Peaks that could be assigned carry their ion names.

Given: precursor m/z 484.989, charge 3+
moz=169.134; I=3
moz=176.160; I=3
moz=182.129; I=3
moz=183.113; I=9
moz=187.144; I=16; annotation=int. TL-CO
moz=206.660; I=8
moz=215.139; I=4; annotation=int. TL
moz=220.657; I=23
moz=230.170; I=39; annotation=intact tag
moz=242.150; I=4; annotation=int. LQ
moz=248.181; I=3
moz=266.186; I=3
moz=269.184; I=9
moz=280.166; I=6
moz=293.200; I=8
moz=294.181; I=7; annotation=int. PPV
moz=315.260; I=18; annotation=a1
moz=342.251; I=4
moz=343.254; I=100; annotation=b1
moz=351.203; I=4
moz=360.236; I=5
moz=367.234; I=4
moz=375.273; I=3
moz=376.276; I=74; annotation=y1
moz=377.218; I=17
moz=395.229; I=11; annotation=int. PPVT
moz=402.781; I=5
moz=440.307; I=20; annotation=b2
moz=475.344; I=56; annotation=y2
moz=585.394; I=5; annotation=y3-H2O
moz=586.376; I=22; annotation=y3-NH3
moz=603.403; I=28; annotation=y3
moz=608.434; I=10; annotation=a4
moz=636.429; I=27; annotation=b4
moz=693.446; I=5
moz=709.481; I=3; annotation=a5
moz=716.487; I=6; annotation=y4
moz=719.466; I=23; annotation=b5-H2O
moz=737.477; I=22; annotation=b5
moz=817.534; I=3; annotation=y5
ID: [TMT6plex]-LPPVTLQVK[TMT6plex], probability 0.99
Modified residues: a TMT 6/10/11-plex tag on the N-terminus and a TMT 6/10/11-plex tag on K9
Backbone bonds with an ion: 7 of 8
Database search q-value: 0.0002
Measured neutral mass: 1451.945 Da
Residues the ladder does not order: P3-V4

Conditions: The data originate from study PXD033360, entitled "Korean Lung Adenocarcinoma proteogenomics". The sample originates from Homo sapiens. Protease: trypsin. Mass spectrometer: Q Exactive. Fragmentation method: HCD.